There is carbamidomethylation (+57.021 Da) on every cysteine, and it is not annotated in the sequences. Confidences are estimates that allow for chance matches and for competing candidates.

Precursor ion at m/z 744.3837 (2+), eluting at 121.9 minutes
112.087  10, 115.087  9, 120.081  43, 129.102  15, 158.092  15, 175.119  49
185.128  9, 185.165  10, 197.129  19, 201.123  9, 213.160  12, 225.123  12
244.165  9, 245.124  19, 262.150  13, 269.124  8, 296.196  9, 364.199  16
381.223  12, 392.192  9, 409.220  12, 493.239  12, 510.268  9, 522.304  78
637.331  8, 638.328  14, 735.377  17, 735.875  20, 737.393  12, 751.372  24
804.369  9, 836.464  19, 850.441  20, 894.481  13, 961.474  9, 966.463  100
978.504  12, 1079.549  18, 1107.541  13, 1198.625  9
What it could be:
* [Gln->pyro-Glu]-QLREQVNDLFSR: 99%
PTMs: cyclisation to pyroglutamate on the N-terminus
Elemental formula: C64H102N20O21
Theoretical neutral mass: 1486.7528 Da
Precursor neutral mass: 1486.753 Da
Order not shown by the fragments: Q1-L2
Fragment assignments:
imm R-17: 112.09
imm F: 120.08
y1-17: 158.09
y1: 175.12
a2: 197.13
b2: 225.12
y2-17: 245.12
y2: 262.15
b3-17: 364.20
b3: 381.22
y3-17: 392.19
y3: 409.22
b4-17: 493.24
b4: 510.27
y4: 522.30
y5: 637.33
b5: 638.33
parent-18^2+: 735.38
parent-17^2+: 735.88
b6: 737.39
y6: 751.37
y7: 850.44
y8-17: 961.47
b8: 966.46
y8: 978.50
b9: 1079.55
y9: 1107.54

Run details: The analysed material came from Homo sapiens. Sample details: material: breast tumour tissue (FFPE) spiked with super-SILAC mix. Digestion protease: trypsin. Fragmentation: HCD.